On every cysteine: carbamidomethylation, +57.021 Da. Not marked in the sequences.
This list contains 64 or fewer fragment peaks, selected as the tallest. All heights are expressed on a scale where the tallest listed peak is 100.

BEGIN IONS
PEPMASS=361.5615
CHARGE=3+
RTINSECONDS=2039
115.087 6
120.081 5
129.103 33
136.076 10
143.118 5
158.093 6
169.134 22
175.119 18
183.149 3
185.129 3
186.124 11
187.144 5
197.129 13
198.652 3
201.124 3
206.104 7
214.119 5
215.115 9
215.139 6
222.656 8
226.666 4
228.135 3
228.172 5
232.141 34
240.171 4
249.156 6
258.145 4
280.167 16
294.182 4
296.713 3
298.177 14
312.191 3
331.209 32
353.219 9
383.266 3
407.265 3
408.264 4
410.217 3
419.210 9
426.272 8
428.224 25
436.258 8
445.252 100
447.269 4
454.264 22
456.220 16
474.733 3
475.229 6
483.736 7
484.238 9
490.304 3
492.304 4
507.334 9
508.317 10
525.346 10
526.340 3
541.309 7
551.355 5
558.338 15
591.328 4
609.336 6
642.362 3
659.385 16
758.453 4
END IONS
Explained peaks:
- 175.119: y1
- 232.141: y2
- 331.209: y3
- 445.252: y4
- 558.338: y5
- 659.385: y6
- 758.453: y7
- 492.304: y9²⁺
- 228.172: b2
- 525.346: b5
- 426.272: b8²⁺
- 158.093: y1-NH3
- 215.115: y2-NH3
- 428.224: y4-NH3
- 541.309: y5-NH3
- 642.362: y6-NH3
- 407.265: b4-NH3
- 507.334: b5-H2O
- 508.317: b5-NH3
- 169.134: PV-CO internal
- 186.124: NV-CO internal
- 187.144: TI-CO internal
- 197.129: PV internal
- 201.124: VT internal
- 214.119: NV internal
- 215.139: TI internal
- 228.135: IN internal
- 280.167: PVT-H2O internal
- 298.177: PVT internal
Peptide candidates:
1) VKPVTINVGR: 99%
Modifications: none | Molecular formula: C48H87N15O13 | Calculated mass: 1081.6608 Da | Backbone bonds with an ion: 9 of 9 | Protein match: Probable ATP-dependent RNA helicase DDX41 (DDX41, Q9UJV9) | Protein's organism: Homo sapiens | Observed mass: 1081.663 Da

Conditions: The biological material was derived from Homo sapiens. Fragmented using HCD.